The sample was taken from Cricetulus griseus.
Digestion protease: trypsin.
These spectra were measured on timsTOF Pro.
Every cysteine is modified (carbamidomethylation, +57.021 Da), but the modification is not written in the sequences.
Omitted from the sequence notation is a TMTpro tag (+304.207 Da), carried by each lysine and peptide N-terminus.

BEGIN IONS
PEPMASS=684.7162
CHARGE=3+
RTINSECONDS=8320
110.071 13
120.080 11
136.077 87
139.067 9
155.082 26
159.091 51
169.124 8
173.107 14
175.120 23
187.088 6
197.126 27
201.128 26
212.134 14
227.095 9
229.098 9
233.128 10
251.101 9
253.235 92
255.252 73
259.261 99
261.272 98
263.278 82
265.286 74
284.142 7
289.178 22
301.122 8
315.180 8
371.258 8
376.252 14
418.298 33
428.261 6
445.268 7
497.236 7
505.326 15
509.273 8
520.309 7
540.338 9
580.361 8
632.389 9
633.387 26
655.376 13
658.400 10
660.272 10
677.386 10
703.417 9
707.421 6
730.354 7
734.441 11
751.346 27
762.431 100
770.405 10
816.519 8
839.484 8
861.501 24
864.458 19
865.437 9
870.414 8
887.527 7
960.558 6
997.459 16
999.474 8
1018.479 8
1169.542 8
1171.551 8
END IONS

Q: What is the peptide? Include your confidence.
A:
* LSQEVVLDIGCPYVR 0.90

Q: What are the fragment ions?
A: imm. Y (136.08), y1 (175.12), b1 (418.30), b2 (505.33), b3 (633.39), y6 (751.35), b4 (762.43), b5 (861.50), b6 (960.56)

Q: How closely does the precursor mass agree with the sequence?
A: Calculated m/z: 684.7088; error: +10.8 ppm.